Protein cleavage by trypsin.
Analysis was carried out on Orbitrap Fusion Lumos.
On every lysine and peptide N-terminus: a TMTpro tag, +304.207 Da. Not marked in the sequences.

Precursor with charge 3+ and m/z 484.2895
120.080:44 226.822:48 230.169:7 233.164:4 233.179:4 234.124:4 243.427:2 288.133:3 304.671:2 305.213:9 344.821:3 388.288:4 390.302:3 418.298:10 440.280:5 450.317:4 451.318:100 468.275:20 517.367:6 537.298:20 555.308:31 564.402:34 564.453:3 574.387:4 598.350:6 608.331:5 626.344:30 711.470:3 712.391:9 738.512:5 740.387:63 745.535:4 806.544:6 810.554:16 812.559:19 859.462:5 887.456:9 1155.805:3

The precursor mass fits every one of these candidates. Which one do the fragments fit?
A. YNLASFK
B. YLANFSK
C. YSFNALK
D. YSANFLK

(D)

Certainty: 0.99
What each peak is: 451.32 = y1; 564.40 = y2; 711.47 = y3; 468.28 = b1; 555.31 = b2; 626.34 = b3; 740.39 = b4; 887.46 = b5; 537.30 = b2-H2O; 608.33 = b3-H2O; 440.28 = a1; 598.35 = a3; 712.39 = a4; 859.46 = a5; 120.08 = imm. F; 305.21 = cleaved tag